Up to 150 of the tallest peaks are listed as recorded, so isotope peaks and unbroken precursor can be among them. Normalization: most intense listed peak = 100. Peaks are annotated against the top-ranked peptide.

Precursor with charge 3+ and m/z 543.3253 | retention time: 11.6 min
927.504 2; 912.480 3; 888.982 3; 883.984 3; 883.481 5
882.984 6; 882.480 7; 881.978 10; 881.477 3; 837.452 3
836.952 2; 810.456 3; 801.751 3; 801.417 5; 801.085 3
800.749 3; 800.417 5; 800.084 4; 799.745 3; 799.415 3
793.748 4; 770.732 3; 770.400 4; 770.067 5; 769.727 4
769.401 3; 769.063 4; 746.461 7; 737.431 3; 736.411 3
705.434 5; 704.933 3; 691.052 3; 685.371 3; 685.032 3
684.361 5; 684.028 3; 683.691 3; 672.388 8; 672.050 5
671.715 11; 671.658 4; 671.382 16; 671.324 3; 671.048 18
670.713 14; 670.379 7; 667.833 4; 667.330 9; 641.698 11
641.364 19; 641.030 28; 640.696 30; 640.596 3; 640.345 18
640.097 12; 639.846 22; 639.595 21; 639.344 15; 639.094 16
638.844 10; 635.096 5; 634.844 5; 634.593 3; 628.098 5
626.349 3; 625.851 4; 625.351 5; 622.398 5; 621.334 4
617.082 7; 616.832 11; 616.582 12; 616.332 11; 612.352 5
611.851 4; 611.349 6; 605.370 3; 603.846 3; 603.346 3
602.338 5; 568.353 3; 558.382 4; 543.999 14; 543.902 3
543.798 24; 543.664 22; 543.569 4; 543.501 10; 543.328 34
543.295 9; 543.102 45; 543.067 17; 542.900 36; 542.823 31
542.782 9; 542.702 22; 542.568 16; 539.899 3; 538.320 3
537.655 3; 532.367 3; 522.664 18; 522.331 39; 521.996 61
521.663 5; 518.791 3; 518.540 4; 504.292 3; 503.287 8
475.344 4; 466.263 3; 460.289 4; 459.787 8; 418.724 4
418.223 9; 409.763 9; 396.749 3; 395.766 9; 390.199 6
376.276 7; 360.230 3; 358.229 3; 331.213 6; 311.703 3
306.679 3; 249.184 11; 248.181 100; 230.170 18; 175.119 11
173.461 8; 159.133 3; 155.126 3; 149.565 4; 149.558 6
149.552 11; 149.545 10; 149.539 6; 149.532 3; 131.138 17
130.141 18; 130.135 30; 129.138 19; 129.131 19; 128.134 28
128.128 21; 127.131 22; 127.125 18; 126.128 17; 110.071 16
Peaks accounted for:
y_1: 376.276
y_2: 475.344
y_5: 810.456
b_3: 622.398
b_3^2: 311.703
b_4^2: 360.230
b_5^2: 409.763
y_3-CH4SO: 558.382
y_5-CH4SO: 746.461
b_3-NH3: 605.370
p-CH4SO^3: 521.996
p-NH3^3: 537.655
p^3: 543.328
immonium H: 110.071
intact tag: 230.170
reporter ion: 126.128
reporter ion: 127.125
reporter ion: 127.131
reporter ion: 128.128
reporter ion: 128.134
reporter ion: 129.131
reporter ion: 129.138
reporter ion: 130.135
reporter ion: 130.141
reporter ion: 131.138
p-CH4SO^3 M+1: 522.331
p-CH4SO^3 M+2: 522.664
p^3 M+1: 543.664
p^3 M+2: 543.999
Candidates, best first:
* (+229.16)-RVHPVSTM(+15.99)VK(+229.16), probability 90%
PTMs: a TMT 6/10/11-plex tag on the N-terminus, oxidation on M8 and a TMT 6/10/11-plex tag on K10 | Precursor mass error: -6.4 ppm | Explained intensity: 32% | Protein match: L-lactate dehydrogenase C chain (LDHC, P07864) | Location: 269-278 | Observed mass: 1626.954 Da

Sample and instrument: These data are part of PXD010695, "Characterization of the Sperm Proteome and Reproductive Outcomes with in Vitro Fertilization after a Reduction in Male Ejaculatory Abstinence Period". This one is from Homo sapiens. Sample details: material: sperm from semen; clinical group: normal. Proteins were cut into peptides with trypsin. Fragmentation by HCD; spectra measured on Orbitrap Fusion.